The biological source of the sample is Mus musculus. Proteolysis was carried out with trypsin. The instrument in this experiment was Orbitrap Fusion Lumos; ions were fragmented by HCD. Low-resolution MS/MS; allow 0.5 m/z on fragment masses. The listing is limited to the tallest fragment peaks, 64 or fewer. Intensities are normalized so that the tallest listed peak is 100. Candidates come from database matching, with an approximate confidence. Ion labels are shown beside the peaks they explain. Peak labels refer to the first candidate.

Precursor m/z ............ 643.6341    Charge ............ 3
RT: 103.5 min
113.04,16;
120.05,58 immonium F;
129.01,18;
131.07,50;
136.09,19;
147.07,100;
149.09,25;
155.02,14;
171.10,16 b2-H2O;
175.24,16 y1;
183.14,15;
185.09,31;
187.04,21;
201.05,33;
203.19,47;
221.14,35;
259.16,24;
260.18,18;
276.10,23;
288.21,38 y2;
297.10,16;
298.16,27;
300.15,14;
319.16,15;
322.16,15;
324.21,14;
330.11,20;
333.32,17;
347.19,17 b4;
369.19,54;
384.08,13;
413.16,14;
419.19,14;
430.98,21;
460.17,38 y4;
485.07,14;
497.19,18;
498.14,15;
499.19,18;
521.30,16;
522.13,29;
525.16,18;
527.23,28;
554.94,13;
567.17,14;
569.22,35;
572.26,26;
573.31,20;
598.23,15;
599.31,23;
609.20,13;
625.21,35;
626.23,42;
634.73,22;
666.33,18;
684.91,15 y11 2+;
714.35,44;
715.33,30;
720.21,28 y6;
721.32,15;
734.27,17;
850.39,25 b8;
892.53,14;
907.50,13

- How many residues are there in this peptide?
  It has 17 residues.

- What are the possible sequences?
  * STASTLC[Carbamidomethyl]EETEFLGDIR, 0.99

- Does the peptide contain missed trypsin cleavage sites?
  Missed sites: 0.

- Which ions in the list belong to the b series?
  b4 and b8.